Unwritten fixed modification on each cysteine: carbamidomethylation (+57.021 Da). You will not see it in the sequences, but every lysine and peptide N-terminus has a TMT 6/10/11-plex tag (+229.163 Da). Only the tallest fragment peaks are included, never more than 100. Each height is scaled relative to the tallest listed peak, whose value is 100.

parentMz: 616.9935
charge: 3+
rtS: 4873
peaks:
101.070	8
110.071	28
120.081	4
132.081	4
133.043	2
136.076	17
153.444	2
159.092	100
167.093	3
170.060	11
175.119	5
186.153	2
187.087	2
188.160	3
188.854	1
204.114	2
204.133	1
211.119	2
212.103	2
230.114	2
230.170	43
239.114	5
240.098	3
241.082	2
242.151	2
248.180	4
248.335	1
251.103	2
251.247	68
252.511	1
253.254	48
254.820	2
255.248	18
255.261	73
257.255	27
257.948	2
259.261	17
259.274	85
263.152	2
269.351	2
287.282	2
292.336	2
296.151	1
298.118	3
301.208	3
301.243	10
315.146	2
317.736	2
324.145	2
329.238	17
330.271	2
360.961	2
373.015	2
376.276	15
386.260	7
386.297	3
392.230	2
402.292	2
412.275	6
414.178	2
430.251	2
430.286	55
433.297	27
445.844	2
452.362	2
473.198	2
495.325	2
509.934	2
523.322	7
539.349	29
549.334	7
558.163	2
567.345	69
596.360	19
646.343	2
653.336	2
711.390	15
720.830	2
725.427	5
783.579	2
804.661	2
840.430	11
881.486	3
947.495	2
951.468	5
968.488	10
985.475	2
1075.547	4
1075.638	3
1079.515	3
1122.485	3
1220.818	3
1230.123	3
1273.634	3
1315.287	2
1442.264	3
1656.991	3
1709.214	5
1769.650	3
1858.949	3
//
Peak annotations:
immonium Q 101.070
immonium H 110.071
immonium Y 136.076
immonium W 159.092
internal TH-CO 211.119
cleaved tag 230.170
internal TH 239.114
internal HW-CO 296.151
a(1) 301.243
internal WQ 315.146
internal HW 324.145
b(1) 329.238
y(1) 376.276
a(2) 402.292
b(2)-H2O 412.275
b(2) 430.286
y(2) 433.297
a(3) 539.349
b(3)-H2O 549.334
b(3) 567.345
y(3) 596.360
y(4) 711.390
y(5) 840.430
b(5) 881.486
y(6)-NH3 951.468
y(6) 968.488
y(7)-NH3 1079.515
Best candidate: VTHWQQEDYGK - 99%
Modifications: only the fixed ones | Formula: C78[13C]8H127N19[15N]2O24 | Calculated monoisotopic mass: 1847.9572 Da | Bonds covered: 9 of 10 | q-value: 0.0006 | Protein match: Actin-modulator (MGAL_10B052904, A0A8B6HHG6) | Location: 57-67 | Protein's organism: Mytilus galloprovincialis | Neutral mass: 1847.959 Da | Residues the ladder does not order: W4-Q5

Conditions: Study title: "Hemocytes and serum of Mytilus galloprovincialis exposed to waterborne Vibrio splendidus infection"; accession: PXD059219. The sample derives from Mytilus galloprovincialis. Experimental condition: run type: fraction series; material: hemocytes; tmt mix: 5 control and 5 Vibrio splendidus infected pools; fraction: high pH fraction 5. The proteins had been digested by trypsin. The instrument was LTQ Orbitrap Elite.